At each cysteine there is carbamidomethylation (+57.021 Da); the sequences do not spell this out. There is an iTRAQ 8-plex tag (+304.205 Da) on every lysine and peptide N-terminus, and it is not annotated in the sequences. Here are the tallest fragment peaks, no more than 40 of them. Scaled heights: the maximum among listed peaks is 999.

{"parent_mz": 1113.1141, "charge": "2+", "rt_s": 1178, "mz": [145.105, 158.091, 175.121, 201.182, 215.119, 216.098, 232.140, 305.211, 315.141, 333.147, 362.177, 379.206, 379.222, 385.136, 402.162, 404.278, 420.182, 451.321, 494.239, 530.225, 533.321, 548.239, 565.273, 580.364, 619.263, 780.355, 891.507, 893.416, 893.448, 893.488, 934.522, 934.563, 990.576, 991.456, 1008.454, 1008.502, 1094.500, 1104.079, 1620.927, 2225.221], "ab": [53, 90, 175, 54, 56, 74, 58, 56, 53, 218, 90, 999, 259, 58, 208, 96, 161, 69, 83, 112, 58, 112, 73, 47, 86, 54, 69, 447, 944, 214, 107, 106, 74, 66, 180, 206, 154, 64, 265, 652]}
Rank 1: VEGSTLVEGDGPSLEK
Chance of being right: 0.90
Calculated mass: 2224.2048 Da | Error: +4.0 ppm | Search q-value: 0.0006 | Source protein: SAP domain-containing protein (Ahy_B03g063458, A0A444ZXE2) | Organism: Arachis hypogaea | Neutral mass: 2224.214 Da
Assignments: 305.211 -> tag ion | 404.278 -> b(1) | 451.321 -> y(1) | 533.321 -> b(2) | 580.364 -> y(2) | 891.507 -> b(6) | 934.563 -> y(6) | 990.576 -> b(7) | 2225.221 -> precursor

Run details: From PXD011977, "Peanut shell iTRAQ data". Sample species: Arachis hypogaea. Sample details: run type: fraction series; material: shell; extract: high-pH reversed-phase peptide fraction; itraq channels: mixed treatment conditions. Proteins were cut into peptides with trypsin. Instrument | TripleTOF 5600.